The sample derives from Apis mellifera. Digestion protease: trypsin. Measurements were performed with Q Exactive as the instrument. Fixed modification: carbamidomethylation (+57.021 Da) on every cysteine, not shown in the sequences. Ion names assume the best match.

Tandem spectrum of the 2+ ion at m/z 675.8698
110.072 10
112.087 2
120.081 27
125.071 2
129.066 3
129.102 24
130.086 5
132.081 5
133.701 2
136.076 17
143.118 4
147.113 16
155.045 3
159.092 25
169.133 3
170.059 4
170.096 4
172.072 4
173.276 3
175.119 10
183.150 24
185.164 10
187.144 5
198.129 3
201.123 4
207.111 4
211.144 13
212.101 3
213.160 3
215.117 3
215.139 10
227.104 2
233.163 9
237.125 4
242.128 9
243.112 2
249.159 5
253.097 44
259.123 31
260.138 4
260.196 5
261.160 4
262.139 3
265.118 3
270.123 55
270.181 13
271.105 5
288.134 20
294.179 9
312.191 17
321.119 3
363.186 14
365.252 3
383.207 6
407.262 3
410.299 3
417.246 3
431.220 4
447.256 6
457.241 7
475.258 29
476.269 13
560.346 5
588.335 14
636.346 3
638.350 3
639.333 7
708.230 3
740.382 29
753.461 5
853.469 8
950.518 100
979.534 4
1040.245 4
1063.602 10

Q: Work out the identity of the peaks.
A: y1 = 147.11, y2 = 262.14, y3 = 363.19, y4 = 476.27, y5 = 639.33, y6 = 740.38, y7 = 853.47, y8 = 950.52, y9 = 1063.60, b2 = 288.13, y1-H2O = 129.10, y1-NH3 = 130.09, b2-H2O = 270.12, b3-H2O = 383.21, a2 = 260.14, int IP-CO = 183.15, int TI-CO = 187.14, int IP = 211.14, int TI = 215.14, int TY-CO = 237.13, int TY = 265.12, int TIP-H2O = 294.18, int TIP = 312.19, int PITY = 475.26, int PITYI = 588.34, Imm-Y = 136.08, Imm-W = 159.09

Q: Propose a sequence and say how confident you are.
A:
* WTIPITYITDK (99%)

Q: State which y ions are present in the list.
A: y1, y2, y3, y4, y5, y6, y7, y8 and y9.

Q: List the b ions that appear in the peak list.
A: b2.

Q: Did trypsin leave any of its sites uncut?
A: No missed sites.

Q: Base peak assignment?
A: The peak at m/z 950.518 is assigned to y8, which represents the last 8 residues (PITYITDK), charge 1+.